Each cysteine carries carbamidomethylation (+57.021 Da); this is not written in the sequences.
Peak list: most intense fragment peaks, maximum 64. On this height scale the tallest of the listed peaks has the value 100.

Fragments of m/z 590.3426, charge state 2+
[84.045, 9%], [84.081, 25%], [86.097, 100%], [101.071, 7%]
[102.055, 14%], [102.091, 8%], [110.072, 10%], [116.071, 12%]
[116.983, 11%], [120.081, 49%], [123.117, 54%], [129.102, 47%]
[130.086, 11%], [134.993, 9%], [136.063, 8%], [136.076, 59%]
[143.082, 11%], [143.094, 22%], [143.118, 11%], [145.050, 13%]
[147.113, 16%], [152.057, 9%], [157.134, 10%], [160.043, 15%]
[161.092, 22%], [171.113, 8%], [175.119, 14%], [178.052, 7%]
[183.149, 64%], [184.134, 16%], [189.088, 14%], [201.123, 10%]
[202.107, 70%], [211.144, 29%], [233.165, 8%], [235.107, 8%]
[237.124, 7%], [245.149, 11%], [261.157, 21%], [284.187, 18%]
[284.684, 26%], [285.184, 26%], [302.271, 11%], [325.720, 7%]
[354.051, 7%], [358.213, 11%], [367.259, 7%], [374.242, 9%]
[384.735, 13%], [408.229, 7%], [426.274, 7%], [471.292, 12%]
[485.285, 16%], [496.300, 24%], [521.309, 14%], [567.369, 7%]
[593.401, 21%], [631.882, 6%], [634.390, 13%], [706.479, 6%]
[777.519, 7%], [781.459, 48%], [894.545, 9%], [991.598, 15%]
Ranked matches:
#1 STPIFLFLNK	very high
Modifications: none
Molecular formula: C58H90N12O14
Theoretical neutral mass: 1178.6699 Da
Error: +0.6 ppm
Cleavages seen: 8 of 9
From protein: GPA4, alpha subunit of a heterotrimeric G protein (GPA4, D8LBA2)
Position in protein: 260-269
Taxon: Ectocarpus siliculosus
Interpreted peaks:
147.113: y1
261.157: y2
374.242: y3
521.309: y4
634.390: y5
781.459: y6
894.545: y7
991.598: y8
496.300: y8^2
189.088: b2
129.102: y1-H2O
130.086: y1-NH3
161.092: a2
358.213: int. PIF
408.229: int. FLF
84.081: imm(K-NH3)
86.097: imm(L/I)
120.081: imm(F)

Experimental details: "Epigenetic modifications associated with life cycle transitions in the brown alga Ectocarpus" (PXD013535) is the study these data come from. The sample was taken from Ectocarpus siliculosus. Digestion of the proteins employed trypsin. Fragment spectra were generated by HCD and measured on Q Exactive HF-X.